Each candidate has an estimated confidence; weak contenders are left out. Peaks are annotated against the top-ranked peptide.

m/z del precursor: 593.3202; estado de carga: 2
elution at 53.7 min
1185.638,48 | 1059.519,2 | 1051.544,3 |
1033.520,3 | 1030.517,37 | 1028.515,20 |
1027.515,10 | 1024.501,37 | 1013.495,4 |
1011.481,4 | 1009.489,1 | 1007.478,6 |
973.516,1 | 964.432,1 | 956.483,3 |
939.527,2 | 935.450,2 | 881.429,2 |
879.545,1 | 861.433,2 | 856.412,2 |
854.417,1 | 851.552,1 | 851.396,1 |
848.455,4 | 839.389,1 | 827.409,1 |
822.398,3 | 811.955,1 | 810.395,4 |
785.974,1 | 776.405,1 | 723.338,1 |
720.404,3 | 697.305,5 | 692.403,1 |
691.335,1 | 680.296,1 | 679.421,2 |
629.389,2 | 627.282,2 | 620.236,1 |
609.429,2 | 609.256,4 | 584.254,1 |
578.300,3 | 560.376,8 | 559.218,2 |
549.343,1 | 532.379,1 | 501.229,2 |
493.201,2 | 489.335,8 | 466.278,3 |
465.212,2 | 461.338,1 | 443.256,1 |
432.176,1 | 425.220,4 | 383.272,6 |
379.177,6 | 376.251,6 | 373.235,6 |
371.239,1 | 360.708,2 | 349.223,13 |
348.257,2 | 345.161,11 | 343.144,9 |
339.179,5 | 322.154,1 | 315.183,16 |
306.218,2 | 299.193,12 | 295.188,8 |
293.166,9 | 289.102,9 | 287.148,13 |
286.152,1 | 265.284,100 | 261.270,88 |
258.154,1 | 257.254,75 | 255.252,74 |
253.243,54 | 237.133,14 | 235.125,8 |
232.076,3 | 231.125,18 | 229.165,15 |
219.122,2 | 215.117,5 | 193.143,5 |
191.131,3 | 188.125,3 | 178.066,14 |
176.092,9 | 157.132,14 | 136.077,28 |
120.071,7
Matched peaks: 697.305: y5, 810.395: y6, 376.251: b1, 489.335: b2, 560.376: b3, 720.404: b4, 848.455: b5, 609.256: y4-NH3, 348.257: a1, 461.338: a2, 532.379: a3, 692.403: a4, 1185.638: precursor, 136.077: imm(Y)
Candidate: (tmtpro)-AIAC(cam)QYR (0.50)

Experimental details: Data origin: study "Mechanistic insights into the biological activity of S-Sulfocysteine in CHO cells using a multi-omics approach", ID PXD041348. The sample under study is from Cricetulus griseus. Recorded for this sample: run type: fraction series; strain: CHO-K1 GS; material: cells; extract: tryptic peptides, high pH reversed-phase fraction; fraction: fraction 2. The digest was prepared with trypsin. For these measurements the instrument was timsTOF Pro.